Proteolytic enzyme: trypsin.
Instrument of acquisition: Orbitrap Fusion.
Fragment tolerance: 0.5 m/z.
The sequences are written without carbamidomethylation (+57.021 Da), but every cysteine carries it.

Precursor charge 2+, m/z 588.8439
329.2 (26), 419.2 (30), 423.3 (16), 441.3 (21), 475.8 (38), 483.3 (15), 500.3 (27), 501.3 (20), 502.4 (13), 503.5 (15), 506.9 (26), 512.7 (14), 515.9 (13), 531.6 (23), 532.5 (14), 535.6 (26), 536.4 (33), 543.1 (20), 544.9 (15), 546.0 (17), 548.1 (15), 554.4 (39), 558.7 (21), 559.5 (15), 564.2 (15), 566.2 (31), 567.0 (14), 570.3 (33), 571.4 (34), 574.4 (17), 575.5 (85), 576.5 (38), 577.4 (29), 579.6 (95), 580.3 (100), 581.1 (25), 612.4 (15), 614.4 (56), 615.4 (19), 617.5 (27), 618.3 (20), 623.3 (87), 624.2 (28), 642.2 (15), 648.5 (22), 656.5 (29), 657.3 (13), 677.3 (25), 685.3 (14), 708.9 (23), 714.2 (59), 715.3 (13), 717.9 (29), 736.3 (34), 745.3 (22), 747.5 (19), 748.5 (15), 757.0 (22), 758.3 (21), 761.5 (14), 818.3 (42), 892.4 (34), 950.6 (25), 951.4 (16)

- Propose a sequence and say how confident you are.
  LLTLLGM(+15.99)PFR
Confidence: 0.99

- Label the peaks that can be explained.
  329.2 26 unknown
419.2 30 y3
423.3 16 b4-H2O
441.3 21 b4
475.8 38 y8++
483.3 15 unknown
500.3 27 unknown
501.3 20 unknown
502.4 13 unknown
503.5 15 unknown
506.9 26 unknown
512.7 14 unknown
515.9 13 unknown
531.6 23 unknown
532.5 14 unknown
535.6 26 unknown
536.4 33 unknown
543.1 20 unknown
544.9 15 unknown
546.0 17 unknown
548.1 15 unknown
554.4 39 b5
558.7 21 unknown
559.5 15 unknown
564.2 15 unknown
566.2 31 y4
567.0 14 y4 isotope
570.3 33 unknown
571.4 34 unknown
574.4 17 unknown
575.5 85 unknown
576.5 38 unknown
577.4 29 unknown
579.6 95 prec-H2O++
580.3 100 unknown
581.1 25 unknown
612.4 15 unknown
614.4 56 unknown
615.4 19 unknown
617.5 27 unknown
618.3 20 unknown
623.3 87 y5
624.2 28 y5 isotope
642.2 15 unknown
648.5 22 unknown
656.5 29 unknown
657.3 13 unknown
677.3 25 unknown
685.3 14 unknown
708.9 23 unknown
714.2 59 unknown
715.3 13 unknown
717.9 29 unknown
736.3 34 y6
745.3 22 unknown
747.5 19 unknown
748.5 15 unknown
757.0 22 unknown
758.3 21 unknown
761.5 14 unknown
818.3 42 unknown
892.4 34 unknown
950.6 25 y8
951.4 16 y8 isotope

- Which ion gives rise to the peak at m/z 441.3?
  The m/z 441.3 peak is b4, meaning the first 4 residues (LLTL), charge 1+.